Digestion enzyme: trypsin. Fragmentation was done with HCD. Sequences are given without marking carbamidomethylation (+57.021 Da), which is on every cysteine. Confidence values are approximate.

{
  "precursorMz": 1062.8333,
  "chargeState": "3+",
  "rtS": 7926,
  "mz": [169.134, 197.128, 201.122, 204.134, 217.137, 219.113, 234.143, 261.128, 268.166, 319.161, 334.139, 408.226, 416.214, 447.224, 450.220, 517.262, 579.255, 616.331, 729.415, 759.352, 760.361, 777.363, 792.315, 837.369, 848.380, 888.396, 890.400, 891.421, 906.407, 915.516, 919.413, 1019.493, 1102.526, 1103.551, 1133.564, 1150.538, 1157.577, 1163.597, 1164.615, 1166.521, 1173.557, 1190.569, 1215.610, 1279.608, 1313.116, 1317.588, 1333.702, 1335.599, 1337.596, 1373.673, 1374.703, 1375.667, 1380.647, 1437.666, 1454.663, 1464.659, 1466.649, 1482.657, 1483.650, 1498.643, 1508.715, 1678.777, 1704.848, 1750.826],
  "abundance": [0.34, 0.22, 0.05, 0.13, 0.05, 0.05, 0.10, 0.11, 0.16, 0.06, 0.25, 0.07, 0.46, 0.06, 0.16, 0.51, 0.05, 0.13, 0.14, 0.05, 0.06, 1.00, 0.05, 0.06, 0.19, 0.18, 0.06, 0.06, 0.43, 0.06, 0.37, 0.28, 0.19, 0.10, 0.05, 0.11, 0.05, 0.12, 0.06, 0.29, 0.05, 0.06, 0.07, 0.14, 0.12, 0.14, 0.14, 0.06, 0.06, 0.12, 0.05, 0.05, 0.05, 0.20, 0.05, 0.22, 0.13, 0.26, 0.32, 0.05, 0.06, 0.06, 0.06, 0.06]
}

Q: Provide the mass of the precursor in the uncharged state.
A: 3185.478 Da, obtained as 3 × (m/z − 1.00728).

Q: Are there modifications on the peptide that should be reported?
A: Yes, modified as follows: oxidation on M20.

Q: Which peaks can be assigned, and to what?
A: 234.143 (y2 +SK); 450.220 (y4 +SE); 579.255 (y5 +E); 777.363 (y7 +PT); 906.407 (y8 +E); 1019.493 (y9 +I); 1166.521 (y10 +M(+15.99)); 1279.608 (y11 +L); 1380.647 (y12 +T); 1437.666 (y13 +G); 1508.715 (y14 +A); 1704.848 (y16 +PV); 848.380 (b7); 919.413 (b8 +A); 1335.599 (b12); 1482.657 (b13 +F); 1678.777 (b15 +PV); 759.352 (y7-H2O); 888.396 (y8-H2O); 1102.526 (y10-CH4SO); 1215.610 (y11-CH4SO); 1373.673 (y13-CH4SO); 1317.588 (b12-H2O); 1464.659 (b13-H2O); 217.137 (a2); 891.421 (a8); 1454.663 (a13); 169.134 (int(PV-CO)); 197.128 (int(PV)); 261.128 (int(LM(+15.99))); 268.166 (int(PVA)); 1483.650 (b13 iso1)

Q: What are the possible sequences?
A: LMDFGFHAPTMSFPVAGTLM(+15.99)IEPTESESK (confidence 99%)

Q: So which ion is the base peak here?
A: The signal at m/z 777.363 corresponds to y7, namely the last 7 residues (PTESESK), charge 1+.

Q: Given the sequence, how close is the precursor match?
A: The m/z should be 1062.8326 in theory, so the error is +0.7 ppm.

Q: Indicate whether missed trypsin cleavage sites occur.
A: Count: 0.